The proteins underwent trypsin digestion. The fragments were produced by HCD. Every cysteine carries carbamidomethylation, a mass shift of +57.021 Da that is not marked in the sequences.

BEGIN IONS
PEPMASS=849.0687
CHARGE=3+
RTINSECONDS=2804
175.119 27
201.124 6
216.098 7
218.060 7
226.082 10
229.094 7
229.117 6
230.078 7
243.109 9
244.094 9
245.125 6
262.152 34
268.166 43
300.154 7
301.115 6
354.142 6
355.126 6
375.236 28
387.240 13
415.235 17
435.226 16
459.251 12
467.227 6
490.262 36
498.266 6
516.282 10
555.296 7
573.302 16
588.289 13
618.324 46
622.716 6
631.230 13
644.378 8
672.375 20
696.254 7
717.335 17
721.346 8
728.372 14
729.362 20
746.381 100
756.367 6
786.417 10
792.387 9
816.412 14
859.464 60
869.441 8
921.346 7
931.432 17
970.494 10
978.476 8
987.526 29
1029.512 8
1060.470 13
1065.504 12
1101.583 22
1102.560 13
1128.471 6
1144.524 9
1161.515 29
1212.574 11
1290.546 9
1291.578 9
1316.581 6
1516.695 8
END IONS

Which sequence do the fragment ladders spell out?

The neutral mass is 2544.184 Da for the 3+ precursor at m/z 849.0687.

y series, reading in from the C-terminus, initial value water plus a proton (19.018):
y1 175.119: +156.101 = R
y2 262.152: +87.033 = S
y3 375.236: +113.084 = L/I
y4 490.262: +115.026 = D
y5 618.324: +128.062 = Q
y6 746.381: +128.057 = Q
y7 859.464: +113.083 = L/I
y8 987.526: +128.062 = Q
y 1516.695: +529.169 = a gap that this step does not resolve
MH+ exceeds the last y ion by 1028.50, corresponding to a gap that this step does not resolve

The b series goes from the N-terminus, and its starting value is a proton (1.007):
b 268.166: +267.159 = a gap that this step does not resolve
b 415.235: +147.069 = F
b 516.282: +101.047 = T
b 573.302: +57.020 = G
b 672.375: +99.073 = V
b 786.417: +114.042 = N
b 1029.512: +243.095 = possibly D + Q, or E + N, or G + W
b 1144.524: +115.012 = D
b 1316.581: +172.057 = possibly D + G

Between the cleavages of b 1316.581 and y 987.526, by the precursor mass: 242.09 = possibly N + Q

Combined: [gap 267.159]FTGVN[gap 243.095]D[gap 172.057][gap 242.09]QLQQDLSR. These steps give only the mass of each gap. Leu and Ile weigh the same, so both are written L.

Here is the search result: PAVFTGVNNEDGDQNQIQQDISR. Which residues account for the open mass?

- PAV: calculated 267.158, observed 267.159
- NE: calculated 243.086, observed 243.095
- GD: calculated 172.048, observed 172.057
- QN: calculated 242.102, observed 242.09
Total: 2544.184 Da calculated, 2544.184 Da from the precursor.

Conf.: very strong
Fragment ions:
| m/z | ion |
|---|---|
| 175.119 | y1 |
| 262.152 | y2 |
| 375.236 | y3 |
| 490.262 | y4 |
| 618.324 | y5 |
| 746.381 | y6 |
| 859.464 | y7 |
| 987.526 | y8 |
| 1516.695 | y13 |
| 268.166 | b3 |
| 415.235 | b4 |
| 516.282 | b5 |
| 573.302 | b6 |
| 672.375 | b7 |
| 786.417 | b8 |
| 1029.512 | b10 |
| 1144.524 | b11 |
| 1316.581 | b13 |
| 245.125 | y2-NH3 |
| 728.372 | y6-H2O |
| 729.362 | y6-NH3 |
| 970.494 | y8-NH3 |
| 498.266 | b5-H2O |
| 555.296 | b6-H2O |
| 387.240 | a4 |
| 644.378 | a7 |
| 201.124 | internal IS |
| 216.098 | internal NE-CO |
| 226.082 | internal NE-H2O |
| 229.094 | internal NN |
| 229.117 | internal DI |
| 243.109 | internal QN |
| 244.094 | internal NE |
| 301.115 | internal GDQ |